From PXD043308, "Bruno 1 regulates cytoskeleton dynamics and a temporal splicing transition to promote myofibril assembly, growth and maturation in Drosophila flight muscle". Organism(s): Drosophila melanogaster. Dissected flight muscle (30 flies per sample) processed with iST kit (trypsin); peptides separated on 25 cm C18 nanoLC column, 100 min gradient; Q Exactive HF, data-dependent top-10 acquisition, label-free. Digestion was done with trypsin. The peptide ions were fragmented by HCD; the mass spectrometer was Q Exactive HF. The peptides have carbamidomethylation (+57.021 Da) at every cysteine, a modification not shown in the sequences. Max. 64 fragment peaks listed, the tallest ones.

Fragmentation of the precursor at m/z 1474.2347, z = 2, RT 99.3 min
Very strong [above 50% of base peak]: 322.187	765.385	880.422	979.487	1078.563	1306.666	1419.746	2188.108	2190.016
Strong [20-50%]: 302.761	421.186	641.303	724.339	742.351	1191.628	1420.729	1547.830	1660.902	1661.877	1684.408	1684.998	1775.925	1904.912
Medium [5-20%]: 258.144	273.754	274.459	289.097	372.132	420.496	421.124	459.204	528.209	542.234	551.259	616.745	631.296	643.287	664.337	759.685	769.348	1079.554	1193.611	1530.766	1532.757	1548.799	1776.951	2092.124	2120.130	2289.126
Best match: TVGLCGATPWEDLQIDIVVDTINDFR
Probability: 0.99
Not ruled out: none found
Mods: only the fixed ones
Elemental formula: C130H203N33O43S
Matched intensity: 64%
Backbone bonds with an ion: 16 of 25
Protein match: Glutathione S-transferase S1 (GstS1, P41043)
Location: 120-145
Organism: Drosophila melanogaster
Peak assignments: 322.187 is y(2); 551.259 is y(4); 664.337 is y(5); 765.385 is y(6); 880.422 is y(7); 979.487 is y(8); 1078.563 is y(9); 1191.628 is y(10); 1306.666 is y(11); 1419.746 is y(12); 1547.830 is y(13); 1660.902 is y(14); 1775.925 is y(15); 2188.108 is y(18); 2289.126 is y(19); 258.144 is b(3); 1530.766 is y(13)-NH3; 641.303 is b(7)-H2O; 742.351 is b(8)-H2O; 289.097 is int. CGA; 528.209 is int. PWED; 769.348 is int. PWEDLQ